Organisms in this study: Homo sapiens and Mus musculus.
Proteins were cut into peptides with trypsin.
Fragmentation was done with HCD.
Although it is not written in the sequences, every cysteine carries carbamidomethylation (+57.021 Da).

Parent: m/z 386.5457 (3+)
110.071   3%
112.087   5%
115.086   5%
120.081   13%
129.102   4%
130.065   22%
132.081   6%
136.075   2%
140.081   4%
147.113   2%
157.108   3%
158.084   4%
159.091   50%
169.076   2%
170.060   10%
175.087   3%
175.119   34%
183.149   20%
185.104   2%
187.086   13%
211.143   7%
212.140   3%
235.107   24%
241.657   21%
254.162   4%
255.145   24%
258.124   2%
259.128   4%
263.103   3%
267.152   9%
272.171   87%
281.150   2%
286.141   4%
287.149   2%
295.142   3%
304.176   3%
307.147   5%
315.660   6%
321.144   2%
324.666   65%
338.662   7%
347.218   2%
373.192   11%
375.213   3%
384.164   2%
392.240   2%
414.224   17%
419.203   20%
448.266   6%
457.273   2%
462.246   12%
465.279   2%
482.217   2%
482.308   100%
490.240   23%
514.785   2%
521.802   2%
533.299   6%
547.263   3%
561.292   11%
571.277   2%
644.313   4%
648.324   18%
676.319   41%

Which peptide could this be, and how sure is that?
DFRAWPLPR [99%]

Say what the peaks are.
112.087 imm(R-NH3) | 120.081 imm(F) | 157.108 y1-H2O | 159.091 imm(W) | 175.119 y1 | 183.149 internal PL-CO | 211.143 internal PL | 235.107 a2 | 241.657 y4(2+) | 254.162 y2-H2O | 255.145 y2-NH3 | 258.124 internal AW | 263.103 b2 | 272.171 y2 | 304.176 internal FR | 338.662 b5(2+) | 375.213 internal FRA | 414.224 internal RAW | 419.203 b3 | 448.266 y7(2+) | 462.246 a4 | 465.279 y4-NH3 | 482.308 y4 | 490.240 b4 | 521.802 y8(2+) | 561.292 internal FRAW | 648.324 a5 | 676.319 b5

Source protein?
Microtubule-associated protein 6 (MAP6, Q96JE9, Homo sapiens), residues 159 to 167; the same sequence is also encoded elsewhere (other genes: 1).

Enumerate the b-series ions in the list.
b2, b3, b4 and b5.